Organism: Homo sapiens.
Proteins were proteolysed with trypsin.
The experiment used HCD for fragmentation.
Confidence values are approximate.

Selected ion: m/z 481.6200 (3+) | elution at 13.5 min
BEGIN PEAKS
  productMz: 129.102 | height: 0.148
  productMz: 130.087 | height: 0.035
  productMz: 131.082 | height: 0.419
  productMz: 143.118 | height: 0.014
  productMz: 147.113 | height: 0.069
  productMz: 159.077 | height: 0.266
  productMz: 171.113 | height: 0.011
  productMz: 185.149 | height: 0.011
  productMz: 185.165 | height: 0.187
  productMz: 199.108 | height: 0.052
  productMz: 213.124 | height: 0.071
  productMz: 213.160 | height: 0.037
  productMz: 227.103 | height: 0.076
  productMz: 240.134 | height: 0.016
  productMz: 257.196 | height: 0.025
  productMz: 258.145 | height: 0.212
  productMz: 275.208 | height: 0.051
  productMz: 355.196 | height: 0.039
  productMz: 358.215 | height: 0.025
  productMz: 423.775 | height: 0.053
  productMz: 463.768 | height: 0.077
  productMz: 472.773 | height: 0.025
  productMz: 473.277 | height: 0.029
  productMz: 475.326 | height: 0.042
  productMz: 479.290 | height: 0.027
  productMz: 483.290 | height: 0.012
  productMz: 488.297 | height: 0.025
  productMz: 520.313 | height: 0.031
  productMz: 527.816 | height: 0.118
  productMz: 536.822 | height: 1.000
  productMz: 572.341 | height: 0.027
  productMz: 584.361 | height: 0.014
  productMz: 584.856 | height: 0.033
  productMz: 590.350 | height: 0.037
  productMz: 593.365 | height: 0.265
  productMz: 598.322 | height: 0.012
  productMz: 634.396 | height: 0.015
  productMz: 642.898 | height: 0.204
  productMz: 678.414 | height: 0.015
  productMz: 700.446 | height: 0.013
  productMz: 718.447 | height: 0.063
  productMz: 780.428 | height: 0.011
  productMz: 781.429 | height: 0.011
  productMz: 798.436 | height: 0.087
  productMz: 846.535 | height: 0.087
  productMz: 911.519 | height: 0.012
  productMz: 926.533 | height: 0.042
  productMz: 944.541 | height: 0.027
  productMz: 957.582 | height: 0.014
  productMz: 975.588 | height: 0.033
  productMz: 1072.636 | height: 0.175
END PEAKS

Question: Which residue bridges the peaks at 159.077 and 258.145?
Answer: The gap is 99.068, which matches valine (V), residue mass 99.068.

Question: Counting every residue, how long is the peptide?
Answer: Residues: 13.

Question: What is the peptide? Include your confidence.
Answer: {"SAVIPEKKDTVKK": "probable, 90%"}

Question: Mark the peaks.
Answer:
y1-H2O: 129.102
y1-NH3: 130.087
a2: 131.082
int. AV-CO: 143.118
y1: 147.113
b2: 159.077
int. AV: 171.113
int. VI-CO: 185.165
int. PE-CO: 199.108
int. VI: 213.160
int. PE: 227.103
b3-H2O: 240.134
y2-H2O: 257.196
b3: 258.145
y2: 275.208
int. PEK: 355.196
y7^2: 423.775
y4: 475.326
y8-H2O^2: 479.290
int. PEKK: 483.290
y8^2: 488.297
y9-H2O^2: 527.816
y9^2: 536.822
y5-H2O: 572.341
y10-H2O^2: 584.361
y10-NH3^2: 584.856
y5: 590.350
y10^2: 593.365
int. PEKKD: 598.322
y11^2: 642.898
y12^2: 678.414
y6: 718.447
y7: 846.535
y8-H2O: 957.582
y8: 975.588
y9: 1072.636

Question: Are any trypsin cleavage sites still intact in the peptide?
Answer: After K7, K8 and K12; 3 in total.

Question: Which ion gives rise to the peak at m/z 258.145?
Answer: The annotation at m/z 258.145 is b3, which stands for the first 3 residues (SAV), charge 1+.

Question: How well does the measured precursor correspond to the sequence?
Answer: m/z calculated: 481.6241. Resulting error: -8.5 ppm.

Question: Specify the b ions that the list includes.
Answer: b2 and b3.